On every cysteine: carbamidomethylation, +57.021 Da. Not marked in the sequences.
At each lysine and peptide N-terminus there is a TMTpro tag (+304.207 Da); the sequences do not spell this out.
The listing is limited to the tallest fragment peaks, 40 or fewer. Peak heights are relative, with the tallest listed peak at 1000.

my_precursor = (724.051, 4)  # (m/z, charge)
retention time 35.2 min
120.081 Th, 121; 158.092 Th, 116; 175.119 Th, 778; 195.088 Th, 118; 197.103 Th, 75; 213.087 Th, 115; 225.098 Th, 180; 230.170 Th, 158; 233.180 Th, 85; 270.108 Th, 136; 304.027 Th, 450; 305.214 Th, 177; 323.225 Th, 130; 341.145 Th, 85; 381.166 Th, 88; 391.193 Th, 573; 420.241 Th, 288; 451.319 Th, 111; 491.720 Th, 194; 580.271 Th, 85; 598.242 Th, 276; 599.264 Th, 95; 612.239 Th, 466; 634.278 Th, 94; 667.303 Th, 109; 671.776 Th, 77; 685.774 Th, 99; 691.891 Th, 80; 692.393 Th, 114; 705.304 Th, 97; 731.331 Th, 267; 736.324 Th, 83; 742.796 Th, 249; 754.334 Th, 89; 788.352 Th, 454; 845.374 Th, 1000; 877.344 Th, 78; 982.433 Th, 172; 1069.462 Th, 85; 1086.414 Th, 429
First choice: DCSSCGDHFNPDGASHGGPQDTDR (99%)
PTMs: only the fixed ones; Theoretical neutral mass: 2892.1748 Da; Protein: Copper chaperone for superoxide dismutase (Ccs, Q9JK72); Protein positions: 140-163; Neutral mass: 2892.175 Da
Annotated peaks: imm. F at 120.081 | y1-NH3 at 158.092 | y1 at 175.119 | internal HG at 195.088 | internal SH-CO at 197.103 | internal PD at 213.087 | internal SH at 225.098 | internal PDG at 270.108 | whole tag at 305.214 | internal PQD at 341.145 | y3 at 391.193 | b1 at 420.241 | y9++ at 491.720 | b2 at 580.271 | y12++ at 599.264 | b8++ at 612.239 | y5 at 634.278 | b3 at 667.303 | b9++ at 685.774 | y14++ at 705.304 | y6 at 731.331 | b4-H2O at 736.324 | b10++ at 742.796 | b4 at 754.334 | y7 at 788.352 | y8 at 845.374 | b13++ at 877.344 | y9 at 982.433 | y10 at 1069.462 | b7 at 1086.414

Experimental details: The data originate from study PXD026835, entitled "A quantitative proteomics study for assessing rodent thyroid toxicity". organism=Rattus norvegicus. The sample: strain: Wistar (RjHan:WI), male; material: liver; fraction: 2. Peptides were produced with trypsin as the protease. Data were collected with HCD fragmentation on Q Exactive HF.